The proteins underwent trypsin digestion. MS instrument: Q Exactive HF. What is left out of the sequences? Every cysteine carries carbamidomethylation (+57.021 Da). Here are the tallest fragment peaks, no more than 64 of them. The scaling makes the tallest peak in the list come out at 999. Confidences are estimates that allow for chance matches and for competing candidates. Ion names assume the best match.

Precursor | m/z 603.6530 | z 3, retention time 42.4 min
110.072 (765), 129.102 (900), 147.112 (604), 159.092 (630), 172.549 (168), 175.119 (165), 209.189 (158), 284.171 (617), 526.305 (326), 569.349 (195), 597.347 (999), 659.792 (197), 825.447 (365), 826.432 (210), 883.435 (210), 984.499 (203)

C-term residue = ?
It is lysine (K).

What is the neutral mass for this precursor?
1807.937 Da, i.e. (m/z − 1.00728) × 3.

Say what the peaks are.
mz,ion
110.072,H immonium
129.102,y1-18
147.112,y1
159.092,W immonium
284.171,y2
526.305,b4
569.349,a5
597.347,b5
825.447,b7
826.432,y6
883.435,y7
984.499,y8

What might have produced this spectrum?
QRLQALDTGWNELHK (0.99)

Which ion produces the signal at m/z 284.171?
mz=284.171; ion=y2; description=the last 2 residues (HK), charge 1+

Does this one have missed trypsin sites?
1, located after R2.

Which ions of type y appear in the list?
y1, y2, y6, y7 and y8.

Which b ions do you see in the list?
b4, b5 and b7.